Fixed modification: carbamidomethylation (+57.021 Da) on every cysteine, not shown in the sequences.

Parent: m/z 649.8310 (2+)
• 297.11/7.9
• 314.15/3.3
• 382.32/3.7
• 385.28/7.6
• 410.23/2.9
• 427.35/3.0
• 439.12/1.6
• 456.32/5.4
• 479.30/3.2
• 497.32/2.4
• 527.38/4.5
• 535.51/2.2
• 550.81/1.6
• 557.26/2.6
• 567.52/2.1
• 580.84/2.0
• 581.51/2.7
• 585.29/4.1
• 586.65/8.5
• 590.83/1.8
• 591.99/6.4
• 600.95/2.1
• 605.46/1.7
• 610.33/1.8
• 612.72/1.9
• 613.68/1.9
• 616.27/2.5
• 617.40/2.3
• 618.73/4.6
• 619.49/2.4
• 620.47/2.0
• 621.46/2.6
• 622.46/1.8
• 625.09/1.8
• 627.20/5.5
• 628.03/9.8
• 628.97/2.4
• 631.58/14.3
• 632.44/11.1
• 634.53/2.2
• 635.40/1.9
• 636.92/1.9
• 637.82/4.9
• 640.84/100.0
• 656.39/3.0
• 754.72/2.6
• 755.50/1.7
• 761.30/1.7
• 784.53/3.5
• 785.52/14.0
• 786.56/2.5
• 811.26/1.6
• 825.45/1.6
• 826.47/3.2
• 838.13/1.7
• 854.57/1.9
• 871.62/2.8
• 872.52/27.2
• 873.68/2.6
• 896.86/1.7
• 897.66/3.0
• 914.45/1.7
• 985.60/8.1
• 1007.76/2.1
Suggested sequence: QGQISEEAASIR(+10.01)
Posterior probability: 99%
Runners-up: none
Modified residues: a heavy SILAC label on R12
Formula: C46[13C]6H89N13[15N]4O21
Theoretical neutral mass: 1297.6502 Da
Precursor mass error: -2.1 ppm
Species: Staphylococcus aureus
Observed mass: 1297.647 Da
Order not fixed by the main ion series: Q1-Q3, S10-R12
Fragment annotation: 297.11: b3-17, 314.15: b3, 385.28: y3, 410.23: b4-17, 427.35: b4, 456.32: y4, 497.32: b5-17, 527.38: y5, 640.84: prec-18^2, 656.39: y6, 785.52: y7, 786.56: y7 13C, 826.47: b8-17, 872.52: y8, 873.68: y8 13C, 914.45: b9, 985.60: y9

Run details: Material from Staphylococcus aureus subsp. aureus str. Newman was analysed. The protease used was trypsin. The fragments were produced by CID. The fragment scans are low resolution (about ±0.5 m/z).